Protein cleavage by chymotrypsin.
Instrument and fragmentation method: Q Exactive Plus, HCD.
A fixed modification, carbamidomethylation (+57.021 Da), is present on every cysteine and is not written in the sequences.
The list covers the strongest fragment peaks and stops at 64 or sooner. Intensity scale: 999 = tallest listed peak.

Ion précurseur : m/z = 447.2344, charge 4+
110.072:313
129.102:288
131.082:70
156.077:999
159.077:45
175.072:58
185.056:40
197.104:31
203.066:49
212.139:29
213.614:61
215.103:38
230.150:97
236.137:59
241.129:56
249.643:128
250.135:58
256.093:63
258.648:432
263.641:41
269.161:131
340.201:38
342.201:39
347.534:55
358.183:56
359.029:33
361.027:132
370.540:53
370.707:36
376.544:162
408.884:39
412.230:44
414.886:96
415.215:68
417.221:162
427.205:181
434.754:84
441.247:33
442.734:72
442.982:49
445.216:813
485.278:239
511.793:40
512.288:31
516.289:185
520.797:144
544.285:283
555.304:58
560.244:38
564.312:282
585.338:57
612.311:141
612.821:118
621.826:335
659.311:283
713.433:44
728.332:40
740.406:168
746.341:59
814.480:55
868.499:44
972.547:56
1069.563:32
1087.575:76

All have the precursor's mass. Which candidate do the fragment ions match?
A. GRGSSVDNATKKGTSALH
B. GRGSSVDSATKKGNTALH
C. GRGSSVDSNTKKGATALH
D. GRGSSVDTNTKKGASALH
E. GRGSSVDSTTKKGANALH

Candidate B: GRGSSVDSATKKGNTALH. A count of matched b and y ions gives 11 for A, 21 for B, 16 for C, 12 for D and 14 for E.

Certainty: 0.99
Fragment annotation: {"110.07": "Imm-H", "131.08": "internal-SA-CO", "156.08": "y1+", "159.08": "internal-SA", "175.07": "internal-SS", "185.06": "internal-DS-H2O", "197.10": "b2-NH3+", "203.07": "internal-DS", "212.14": "internal-TK-H2O", "215.10": "internal-VD", "230.15": "internal-TK", "263.64": "b6-H2O++", "269.16": "y2+", "340.20": "y3+", "347.53": "y10+++", "358.18": "b4+", "370.71": "y7++", "376.54": "y11+++", "414.89": "y12+++", "417.22": "a5+", "427.21": "b5-H2O+", "434.75": "y8++", "441.25": "y4+", "442.73": "precursor-H2O++++", "442.98": "precursor-NH3++++", "445.22": "b5+", "485.28": "y9++", "511.79": "y10-H2O++", "512.29": "y10-NH3++", "516.29": "a6+", "520.80": "y10++", "544.29": "b6+", "555.30": "y11-H2O++", "564.31": "y11++", "612.31": "y6+", "612.82": "y12-H2O++", "621.83": "y12++", "659.31": "b7+", "728.33": "b8-H2O+", "740.41": "y7+", "746.34": "b8+", "868.50": "y8+"}